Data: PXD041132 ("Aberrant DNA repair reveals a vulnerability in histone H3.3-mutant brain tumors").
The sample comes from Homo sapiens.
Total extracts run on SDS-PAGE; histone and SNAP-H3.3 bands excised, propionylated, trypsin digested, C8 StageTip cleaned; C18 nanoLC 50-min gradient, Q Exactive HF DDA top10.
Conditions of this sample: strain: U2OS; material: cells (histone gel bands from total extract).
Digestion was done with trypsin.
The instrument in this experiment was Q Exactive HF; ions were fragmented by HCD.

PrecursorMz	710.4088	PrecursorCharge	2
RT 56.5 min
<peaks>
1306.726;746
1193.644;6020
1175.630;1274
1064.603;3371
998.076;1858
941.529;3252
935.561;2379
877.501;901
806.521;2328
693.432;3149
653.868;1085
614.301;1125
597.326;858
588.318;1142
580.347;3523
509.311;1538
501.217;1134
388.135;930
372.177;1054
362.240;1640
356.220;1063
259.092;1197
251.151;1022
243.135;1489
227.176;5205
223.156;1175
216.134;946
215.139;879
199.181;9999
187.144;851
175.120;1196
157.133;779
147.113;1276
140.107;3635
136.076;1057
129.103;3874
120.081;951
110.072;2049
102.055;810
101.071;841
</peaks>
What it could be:
  LLEEEIIAFSKK - very strong, 99%
Modified residues: none; Calculated mass: 1418.8021 Da; Mass error: +0.7 ppm; Share of listed intensity explained: 77%; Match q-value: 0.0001; Protein match: Septin-10 (SEPTIN10, Q9P0V9); Residues: 412-423; Species: Homo sapiens; Order not fixed by the main ion series: S10-K11
Ions assigned:
102.055	imm(E)
120.081	imm(F)
129.103	y1-H2O
147.113	y1
199.181	a2
215.139	int(LE-CO)
216.134	int(SK)
227.176	b2
243.135	int(LE)
259.092	int(EE)
356.220	b3
362.240	y3
372.177	int(LEE)
388.135	int(EEE)
501.217	int(LEEE)
509.311	y4
580.347	y5
588.318	y10-H2O 2+
597.326	y10 2+
614.301	b5
653.868	y11 2+
693.432	y6
806.521	y7
935.561	y8
1064.603	y9
1175.630	y10-H2O
1193.644	y10
1306.726	y11